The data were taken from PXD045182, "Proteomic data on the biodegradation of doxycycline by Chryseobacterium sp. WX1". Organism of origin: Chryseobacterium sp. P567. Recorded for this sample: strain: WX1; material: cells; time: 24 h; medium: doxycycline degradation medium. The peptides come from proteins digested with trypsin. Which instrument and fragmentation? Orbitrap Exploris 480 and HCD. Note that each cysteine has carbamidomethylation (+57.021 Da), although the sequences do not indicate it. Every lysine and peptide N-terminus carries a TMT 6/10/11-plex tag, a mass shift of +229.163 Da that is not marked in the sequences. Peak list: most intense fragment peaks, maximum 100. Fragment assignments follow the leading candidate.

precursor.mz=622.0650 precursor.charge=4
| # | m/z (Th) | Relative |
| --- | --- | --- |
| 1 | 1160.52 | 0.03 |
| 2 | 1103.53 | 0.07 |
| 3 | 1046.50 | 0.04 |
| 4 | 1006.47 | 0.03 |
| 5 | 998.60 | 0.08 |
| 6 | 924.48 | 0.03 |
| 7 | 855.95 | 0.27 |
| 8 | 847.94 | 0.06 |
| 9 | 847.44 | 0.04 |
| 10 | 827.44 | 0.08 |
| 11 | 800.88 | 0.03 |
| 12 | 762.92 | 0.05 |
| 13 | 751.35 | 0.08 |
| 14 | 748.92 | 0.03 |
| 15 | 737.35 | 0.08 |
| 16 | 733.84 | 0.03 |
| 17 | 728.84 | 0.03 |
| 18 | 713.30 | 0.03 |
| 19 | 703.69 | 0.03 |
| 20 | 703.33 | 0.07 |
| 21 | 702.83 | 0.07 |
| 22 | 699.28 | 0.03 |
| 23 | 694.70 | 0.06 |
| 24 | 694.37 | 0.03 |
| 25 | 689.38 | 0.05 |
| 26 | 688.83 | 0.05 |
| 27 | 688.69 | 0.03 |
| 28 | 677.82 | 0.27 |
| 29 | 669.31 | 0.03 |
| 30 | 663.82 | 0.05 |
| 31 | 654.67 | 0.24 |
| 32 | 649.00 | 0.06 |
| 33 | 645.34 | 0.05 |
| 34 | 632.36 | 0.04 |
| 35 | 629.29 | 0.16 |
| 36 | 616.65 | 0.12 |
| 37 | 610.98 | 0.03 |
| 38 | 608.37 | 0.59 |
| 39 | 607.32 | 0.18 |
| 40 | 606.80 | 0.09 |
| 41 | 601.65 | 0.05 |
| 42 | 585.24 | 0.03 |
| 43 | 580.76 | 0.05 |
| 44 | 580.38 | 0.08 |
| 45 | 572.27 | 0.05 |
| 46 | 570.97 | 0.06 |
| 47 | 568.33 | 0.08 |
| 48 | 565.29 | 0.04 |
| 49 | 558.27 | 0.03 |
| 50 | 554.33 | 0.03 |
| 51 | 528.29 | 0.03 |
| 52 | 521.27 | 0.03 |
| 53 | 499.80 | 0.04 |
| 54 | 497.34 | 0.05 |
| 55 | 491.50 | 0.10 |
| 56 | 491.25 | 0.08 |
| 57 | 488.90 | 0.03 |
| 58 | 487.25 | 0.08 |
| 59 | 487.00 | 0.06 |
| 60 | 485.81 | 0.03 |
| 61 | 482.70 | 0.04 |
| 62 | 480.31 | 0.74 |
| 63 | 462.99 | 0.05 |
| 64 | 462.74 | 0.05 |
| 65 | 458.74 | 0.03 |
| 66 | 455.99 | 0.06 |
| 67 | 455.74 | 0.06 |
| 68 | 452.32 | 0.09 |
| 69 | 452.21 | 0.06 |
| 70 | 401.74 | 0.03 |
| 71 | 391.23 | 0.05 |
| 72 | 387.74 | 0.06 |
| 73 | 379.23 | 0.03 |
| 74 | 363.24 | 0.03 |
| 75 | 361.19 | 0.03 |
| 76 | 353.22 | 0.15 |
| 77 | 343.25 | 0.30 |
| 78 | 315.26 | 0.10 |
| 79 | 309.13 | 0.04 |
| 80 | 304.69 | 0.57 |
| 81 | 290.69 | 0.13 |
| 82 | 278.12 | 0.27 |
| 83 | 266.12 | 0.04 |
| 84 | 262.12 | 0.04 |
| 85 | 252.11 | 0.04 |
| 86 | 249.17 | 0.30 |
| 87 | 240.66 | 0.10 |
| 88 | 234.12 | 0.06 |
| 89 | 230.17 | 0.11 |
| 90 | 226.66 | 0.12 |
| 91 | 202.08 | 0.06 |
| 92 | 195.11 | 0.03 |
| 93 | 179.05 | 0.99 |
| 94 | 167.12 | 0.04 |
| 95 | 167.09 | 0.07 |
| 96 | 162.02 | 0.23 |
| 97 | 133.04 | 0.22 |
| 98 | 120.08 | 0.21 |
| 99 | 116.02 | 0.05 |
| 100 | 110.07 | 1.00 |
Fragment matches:
110.07  imm H
120.08  imm F
133.04  imm C(cam)
167.12  int. PP-28
179.05  y(1)
195.11  int. PP
230.17  whole tag
234.12  int. NF-28
240.66  b(2)^2+
252.11  int. HN
262.12  int. NF
266.12  int. HQ
278.12  y(2)
304.69  b(3)^2+
309.13  int. GHN
315.26  a(1)
343.25  b(1)
353.22  b(4)^2+
361.19  int. NFV
391.23  int. PPPV
401.74  b(5)^2+
452.32  a(2)
480.31  b(2)
499.80  b(7)^2+
528.29  int. PPPVH
568.33  b(8)^2+
570.97  b(13)^3+
580.38  a(3)
608.37  b(3)
616.65  b(14)^3+
632.36  b(9)^2+
654.67  b(15)^3+
689.38  b(10)^2+
703.69  b(16)^3+
762.92  b(11)^2+
827.44  b(12)^2+
847.44  b(13)-17^2+
847.94  b(13)-17^2+ M+1
855.95  b(13)^2+
924.48  b(14)^2+
998.60  b(7)
Ranked matches:
#1 IHQPPPVHQNFEGHNFVVC: secure, 99%
Modifications: only the fixed ones
Formula: C110[13C]4H166N31[15N]O29S
Calculated monoisotopic mass: 2484.2324 Da
Measured neutral mass: 2484.231 Da
Order not fixed by the main ion series: P6-V7